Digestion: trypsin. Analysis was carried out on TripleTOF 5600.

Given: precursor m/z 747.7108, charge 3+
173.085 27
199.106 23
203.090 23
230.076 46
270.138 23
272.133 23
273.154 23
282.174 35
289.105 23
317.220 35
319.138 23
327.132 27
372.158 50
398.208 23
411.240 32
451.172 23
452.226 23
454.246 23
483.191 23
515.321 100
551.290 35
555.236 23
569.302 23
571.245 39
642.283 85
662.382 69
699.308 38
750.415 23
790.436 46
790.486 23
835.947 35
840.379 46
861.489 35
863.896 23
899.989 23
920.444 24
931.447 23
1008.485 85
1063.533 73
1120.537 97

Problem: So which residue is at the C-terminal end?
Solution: Lysine, K.

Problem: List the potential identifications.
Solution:
1. DGGAAAQAPTPAIGDSAQFPTLGK	near certain

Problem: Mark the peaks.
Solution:
* 199.106 = internal PT
* 230.076 = b3
* 317.220 = y3
* 372.158 = b5
* 515.321 = y5
* 571.245 = b7
* 642.283 = b8
* 662.382 = y6
* 790.436 = y7
* 835.947 = y17 2+
* 840.379 = b10
* 861.489 = y8
* 1008.485 = b12
* 1063.533 = y10

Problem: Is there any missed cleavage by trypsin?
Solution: Count: 0.